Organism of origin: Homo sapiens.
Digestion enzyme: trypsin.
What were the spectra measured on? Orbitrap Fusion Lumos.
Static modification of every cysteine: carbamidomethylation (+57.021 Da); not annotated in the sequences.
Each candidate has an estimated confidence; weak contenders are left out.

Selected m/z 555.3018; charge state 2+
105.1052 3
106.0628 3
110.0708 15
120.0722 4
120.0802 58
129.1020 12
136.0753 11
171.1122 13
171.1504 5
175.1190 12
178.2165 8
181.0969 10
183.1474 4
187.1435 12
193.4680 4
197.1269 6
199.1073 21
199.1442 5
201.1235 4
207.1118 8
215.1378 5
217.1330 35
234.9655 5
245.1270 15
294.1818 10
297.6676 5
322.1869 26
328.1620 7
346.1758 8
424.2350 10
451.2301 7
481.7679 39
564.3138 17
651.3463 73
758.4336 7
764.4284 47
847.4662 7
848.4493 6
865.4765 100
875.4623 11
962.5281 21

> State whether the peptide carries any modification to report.
Modifications to report: none.

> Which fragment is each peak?
mz,ion
865.4765,y7+
651.3463,y5+
120.0802,Imm-F
764.4284,y6+
481.7679,y8++
217.1330,a2+
322.1869,y2+
962.5281,y8+
199.1073,PT internal
564.3138,y4+
245.1270,b2+
171.1122,PT-CO internal
187.1435,TI-CO internal
175.1190,y1+
424.2350,y7-H2O++
181.0969,PT-H2O internal
346.1758,b3+
328.1620,b3-H2O+
451.2301,y3+
847.4662,y7-H2O+
848.4493,y7-NH3+
197.1269,TI-H2O internal
215.1378,TI internal
201.1235,IS internal

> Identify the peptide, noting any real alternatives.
{"FPTISLEFR": "firm, 99%"}

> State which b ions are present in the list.
b2 and b3.

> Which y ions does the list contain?
y1, y2, y3, y4, y5, y6, y7 and y8.

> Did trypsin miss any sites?
Zero missed sites.